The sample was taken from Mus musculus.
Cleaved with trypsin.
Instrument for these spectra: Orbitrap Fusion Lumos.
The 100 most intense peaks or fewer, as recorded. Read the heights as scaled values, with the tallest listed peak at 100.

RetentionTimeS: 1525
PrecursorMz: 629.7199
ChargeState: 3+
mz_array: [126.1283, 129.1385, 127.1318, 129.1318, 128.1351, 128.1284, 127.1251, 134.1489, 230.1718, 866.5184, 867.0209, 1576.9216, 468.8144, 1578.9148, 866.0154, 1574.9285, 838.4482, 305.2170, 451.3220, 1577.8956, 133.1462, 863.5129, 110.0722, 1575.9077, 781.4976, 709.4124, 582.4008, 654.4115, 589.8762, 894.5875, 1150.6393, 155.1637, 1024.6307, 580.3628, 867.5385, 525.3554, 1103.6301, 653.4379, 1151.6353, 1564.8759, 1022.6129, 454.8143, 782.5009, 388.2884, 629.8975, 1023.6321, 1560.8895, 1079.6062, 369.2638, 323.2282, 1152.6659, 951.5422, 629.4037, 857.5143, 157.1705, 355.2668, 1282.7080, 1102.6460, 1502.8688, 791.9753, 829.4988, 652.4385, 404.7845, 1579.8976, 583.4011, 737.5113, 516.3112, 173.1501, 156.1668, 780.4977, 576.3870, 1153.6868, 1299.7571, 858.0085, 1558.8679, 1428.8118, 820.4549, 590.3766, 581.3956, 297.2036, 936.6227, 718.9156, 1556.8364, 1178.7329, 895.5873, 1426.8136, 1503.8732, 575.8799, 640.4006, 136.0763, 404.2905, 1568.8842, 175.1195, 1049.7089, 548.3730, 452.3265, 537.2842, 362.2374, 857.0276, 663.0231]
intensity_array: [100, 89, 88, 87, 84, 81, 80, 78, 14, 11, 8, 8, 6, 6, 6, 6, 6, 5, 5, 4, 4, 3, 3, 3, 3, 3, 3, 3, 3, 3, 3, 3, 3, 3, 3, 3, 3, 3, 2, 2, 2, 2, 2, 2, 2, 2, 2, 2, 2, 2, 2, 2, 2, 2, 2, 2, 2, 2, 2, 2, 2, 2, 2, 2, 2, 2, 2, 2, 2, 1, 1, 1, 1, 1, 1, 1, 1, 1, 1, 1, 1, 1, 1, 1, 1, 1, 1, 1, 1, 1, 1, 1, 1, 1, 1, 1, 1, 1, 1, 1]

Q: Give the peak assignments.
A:
451.3220 y1 +K[TMTpro]
580.3628 y2 +E
709.4124 y3 +E
838.4482 y4 +E
951.5422 y5 +I
1079.6062 y6 +Q
1150.6393 y7 +A
737.5113 b1 +[TMTpro]-K[TMTpro]
369.2638 b1++
404.7845 b2++ +A
936.6227 b3 +Q
468.8144 b3++
1049.7089 b4 +I
525.3554 b4++
1178.7329 b5 +E
589.8762 b5++
654.4115 b6++ +E
718.9156 b7++ +E
820.4549 y4-H2O
305.2170 tag ion
126.1283 reporter ion
127.1251 reporter ion
127.1318 reporter ion
128.1284 reporter ion
128.1351 reporter ion
129.1318 reporter ion
129.1385 reporter ion
133.1462 reporter ion
134.1489 reporter ion
452.3265 y1 iso1
590.3766 b5++ iso1
1151.6353 y7 iso1

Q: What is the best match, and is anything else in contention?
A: [TMTpro]-K[TMTpro]AQIEEEK[TMTpro]
Confidence in the match: firm

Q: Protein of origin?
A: N-alpha-acetyltransferase 15, NatA auxiliary subunit (Naa15, Q80UM3), residues 605 to 612.

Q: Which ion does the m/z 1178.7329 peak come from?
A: Ion b5 is the peak at m/z 1178.7329: the first 5 residues (KAQIE), charge 1+.